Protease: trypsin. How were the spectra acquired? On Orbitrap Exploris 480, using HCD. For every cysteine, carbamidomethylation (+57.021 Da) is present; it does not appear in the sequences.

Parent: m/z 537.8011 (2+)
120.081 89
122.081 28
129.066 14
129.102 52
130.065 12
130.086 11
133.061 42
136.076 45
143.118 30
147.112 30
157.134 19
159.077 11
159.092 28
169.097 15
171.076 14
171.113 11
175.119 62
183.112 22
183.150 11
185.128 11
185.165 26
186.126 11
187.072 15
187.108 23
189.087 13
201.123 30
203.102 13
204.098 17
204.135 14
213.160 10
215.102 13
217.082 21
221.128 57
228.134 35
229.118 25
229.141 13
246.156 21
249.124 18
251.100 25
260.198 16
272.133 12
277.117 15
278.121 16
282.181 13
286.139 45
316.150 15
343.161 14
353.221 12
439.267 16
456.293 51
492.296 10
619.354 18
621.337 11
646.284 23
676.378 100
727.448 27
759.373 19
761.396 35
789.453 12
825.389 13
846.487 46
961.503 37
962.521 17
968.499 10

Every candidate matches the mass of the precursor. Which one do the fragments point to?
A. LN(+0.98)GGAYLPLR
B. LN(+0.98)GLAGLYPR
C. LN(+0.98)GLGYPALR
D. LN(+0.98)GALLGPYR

Option C. A count of matched b and y ions gives 7 for A, 7 for B, 9 for C and 6 for D.

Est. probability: 99%
Fragment matches:
676.38 → y6
175.12 → y1
456.29 → y4
846.49 → y8
286.14 → b3
136.08 → imm(Y)
961.50 → y9
228.13 → int. GLG
201.12 → a2
229.12 → b2
619.35 → y5
439.27 → y4-NH3
343.16 → int. N(+0.98)GLG
282.18 → int. PAL
789.45 → y7